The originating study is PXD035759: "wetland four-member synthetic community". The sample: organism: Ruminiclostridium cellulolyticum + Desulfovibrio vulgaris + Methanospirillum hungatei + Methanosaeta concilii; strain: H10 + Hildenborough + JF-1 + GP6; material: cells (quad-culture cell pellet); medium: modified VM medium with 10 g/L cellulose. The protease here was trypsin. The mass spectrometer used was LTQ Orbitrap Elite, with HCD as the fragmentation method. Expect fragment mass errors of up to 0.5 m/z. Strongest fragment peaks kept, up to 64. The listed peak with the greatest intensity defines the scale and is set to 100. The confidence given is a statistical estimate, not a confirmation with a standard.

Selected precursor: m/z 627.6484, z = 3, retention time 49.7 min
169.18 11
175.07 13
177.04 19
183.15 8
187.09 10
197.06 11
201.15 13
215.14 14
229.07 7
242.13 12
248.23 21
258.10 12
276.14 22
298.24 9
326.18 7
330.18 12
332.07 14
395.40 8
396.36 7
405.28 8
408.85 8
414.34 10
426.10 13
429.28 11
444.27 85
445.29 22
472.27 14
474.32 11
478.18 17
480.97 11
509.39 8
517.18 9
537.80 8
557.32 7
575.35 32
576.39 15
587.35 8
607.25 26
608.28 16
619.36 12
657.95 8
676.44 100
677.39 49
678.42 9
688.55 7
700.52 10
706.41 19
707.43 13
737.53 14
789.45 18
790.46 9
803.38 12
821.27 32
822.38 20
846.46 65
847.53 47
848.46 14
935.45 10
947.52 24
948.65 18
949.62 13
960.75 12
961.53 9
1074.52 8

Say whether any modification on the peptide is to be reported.
The answer is no.

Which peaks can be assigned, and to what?
y2+ (248.23), y4+ (444.27), y5+ (575.35), y6+ (676.44), y7+ (789.45), y7++ (395.40), y8+ (846.46), y9+ (947.52), y9++ (474.32), b4+ (478.18), b5+ (607.25), b6+ (706.41), b7+ (821.27), y3-NH3+ (330.18), y5-H2O+ (557.32), b3-H2O+ (332.07), b7-H2O+ (803.38), b9-H2O++ (509.39), b10-H2O+ (1074.52), b10-H2O++ (537.80), a2+ (175.07), y4+ M+1 (445.29), y5+ M+1 (576.39), y6+ M+1 (677.39), y7+ M+1 (790.46), b7+ M+1 (822.38), y9+ M+1 (948.65)

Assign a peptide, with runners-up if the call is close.
DSFQEVDITGITMPVTK
Estimated confidence: secure